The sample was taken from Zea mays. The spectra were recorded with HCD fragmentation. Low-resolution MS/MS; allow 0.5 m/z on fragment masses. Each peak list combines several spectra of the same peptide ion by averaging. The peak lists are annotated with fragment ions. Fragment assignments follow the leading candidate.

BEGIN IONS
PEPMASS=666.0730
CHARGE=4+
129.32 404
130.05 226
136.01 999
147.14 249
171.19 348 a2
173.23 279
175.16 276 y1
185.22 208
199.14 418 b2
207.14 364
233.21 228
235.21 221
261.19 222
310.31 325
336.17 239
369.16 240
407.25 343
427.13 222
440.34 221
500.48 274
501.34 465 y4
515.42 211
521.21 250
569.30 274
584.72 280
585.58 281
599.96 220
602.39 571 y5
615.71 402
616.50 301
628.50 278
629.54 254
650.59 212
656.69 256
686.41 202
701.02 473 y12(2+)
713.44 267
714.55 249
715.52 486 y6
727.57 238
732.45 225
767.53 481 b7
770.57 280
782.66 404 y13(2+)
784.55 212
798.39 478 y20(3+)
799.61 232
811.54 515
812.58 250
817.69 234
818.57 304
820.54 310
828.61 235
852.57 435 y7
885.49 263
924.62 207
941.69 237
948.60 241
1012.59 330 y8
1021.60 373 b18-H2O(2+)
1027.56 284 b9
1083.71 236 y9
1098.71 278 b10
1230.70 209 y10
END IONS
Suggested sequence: VVAC[Carbamidomethyl]HAEPYAYAVFAC[Carbamidomethyl]HLTPQTR (prob. 99%)
Calculated monoisotopic mass: 2660.2628 Da
Intensity explained: 33%
Backbone bonds with an ion: 14 of 22
Residues whose order the peaks leave open: C4-E7, P8-Y9, A12-V13, P20-T22